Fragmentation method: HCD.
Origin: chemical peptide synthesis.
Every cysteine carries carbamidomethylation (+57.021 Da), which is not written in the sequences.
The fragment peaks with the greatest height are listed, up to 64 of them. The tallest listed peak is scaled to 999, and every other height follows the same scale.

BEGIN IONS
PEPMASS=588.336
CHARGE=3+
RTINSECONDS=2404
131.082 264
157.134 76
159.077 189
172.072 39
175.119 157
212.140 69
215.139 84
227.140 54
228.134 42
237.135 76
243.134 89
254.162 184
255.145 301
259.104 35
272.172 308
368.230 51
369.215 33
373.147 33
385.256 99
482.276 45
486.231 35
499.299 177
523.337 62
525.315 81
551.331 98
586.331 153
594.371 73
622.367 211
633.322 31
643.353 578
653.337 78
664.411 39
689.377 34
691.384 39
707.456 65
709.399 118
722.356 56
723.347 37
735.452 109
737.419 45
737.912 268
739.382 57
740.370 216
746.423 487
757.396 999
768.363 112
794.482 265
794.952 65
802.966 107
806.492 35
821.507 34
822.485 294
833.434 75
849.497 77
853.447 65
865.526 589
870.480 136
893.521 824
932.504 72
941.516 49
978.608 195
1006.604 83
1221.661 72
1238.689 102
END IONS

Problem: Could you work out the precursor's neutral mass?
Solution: From (m/z − 1.00728) × 3 we get 1761.986 Da.

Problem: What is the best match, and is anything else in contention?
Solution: SALPRPSLAINGSNLPR
P(correct): 0.99

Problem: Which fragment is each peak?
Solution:
  175.119 y_1
  272.172 y_2
  385.256 y_3
  499.299 y_4
  586.331 y_5
  643.353 y_6
  757.396 y_7
  870.480 y_8
  941.516 y_9
  1238.689 y_12
  802.966 y_15^2
  159.077 b_2
  369.215 b_4
  525.315 b_5
  622.367 b_6
  709.399 b_7
  822.485 b_8
  893.521 b_9
  1006.604 b_10
  746.423 b_15^2
  794.952 b_16^2
  254.162 y_2-H2O
  255.145 y_2-NH3
  368.230 y_3-NH3
  482.276 y_4-NH3
  739.382 y_7-H2O
  740.370 y_7-NH3
  853.447 y_8-NH3
  1221.661 y_12-NH3
  691.384 b_7-H2O
  737.419 b_15-H2O^2
  131.082 a_2
  594.371 a_6
  865.526 a_9
  978.608 a_10
  172.072 NG internal
  228.134 IN internal
  259.104 NGS internal
  373.147 NGSN internal
  551.331 PRPSL internal

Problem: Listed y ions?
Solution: y1, y2, y3, y4, y5, y6, y7, y8, y9, y12 and y15.

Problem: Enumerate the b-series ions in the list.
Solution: b2, b4, b5, b6, b7, b8, b9, b10, b15 and b16.

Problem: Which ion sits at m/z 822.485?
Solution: That's b_8 at m/z 822.485, in other words the first 8 residues (SALPRPSL), charge 1+.

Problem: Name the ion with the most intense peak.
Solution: At m/z 757.396: y_7, corresponding to the last 7 residues (NGSNLPR), charge 1+.